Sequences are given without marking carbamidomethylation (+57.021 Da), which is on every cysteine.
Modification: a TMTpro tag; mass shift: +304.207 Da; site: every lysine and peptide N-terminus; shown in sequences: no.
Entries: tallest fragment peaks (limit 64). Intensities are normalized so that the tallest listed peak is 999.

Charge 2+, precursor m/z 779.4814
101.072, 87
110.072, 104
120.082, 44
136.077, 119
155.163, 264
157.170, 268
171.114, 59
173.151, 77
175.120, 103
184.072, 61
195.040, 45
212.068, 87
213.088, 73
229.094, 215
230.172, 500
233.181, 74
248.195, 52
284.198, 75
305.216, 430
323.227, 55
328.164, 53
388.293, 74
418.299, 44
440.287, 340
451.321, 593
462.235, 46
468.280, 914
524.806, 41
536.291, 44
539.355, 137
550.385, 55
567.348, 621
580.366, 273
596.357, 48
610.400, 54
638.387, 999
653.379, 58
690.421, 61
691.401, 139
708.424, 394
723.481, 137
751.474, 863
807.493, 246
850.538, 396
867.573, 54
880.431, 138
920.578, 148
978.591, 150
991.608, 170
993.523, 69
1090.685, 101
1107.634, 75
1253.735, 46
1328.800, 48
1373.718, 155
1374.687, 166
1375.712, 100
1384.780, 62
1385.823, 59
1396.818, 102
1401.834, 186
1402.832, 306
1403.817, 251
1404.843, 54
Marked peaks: 101.072 (immonium Q); 136.077 (immonium Y); 171.114 (int VA); 284.198 (int VAL); 305.216 (whole tag); 440.287 (a1); 451.321 (y1); 468.280 (b1); 539.355 (a2); 567.348 (b2); 580.366 (y2); 638.387 (b3); 690.421 (y3-H2O); 691.401 (y3-NH3); 708.424 (y3); 723.481 (a4); 751.474 (b4); 807.493 (y4); 850.538 (b5); 920.578 (y5); 978.591 (b6); 991.608 (y6); 1090.685 (y7); 1107.634 (b7)
Candidate sequences:
- YVALVQEK (0.98)
Mods: only the fixed ones; Chemical formula: C60[13C]14H122N12[15N]4O19; Precursor error: +3.8 ppm; Bonds covered: 7 of 7; Measured neutral mass: 1556.948 Da

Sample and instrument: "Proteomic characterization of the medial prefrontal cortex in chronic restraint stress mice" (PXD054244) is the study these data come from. organism=Mus musculus. The sample: material: medial prefrontal cortex. Peptides were generated by digestion with trypsin. MS used: Orbitrap Fusion Lumos.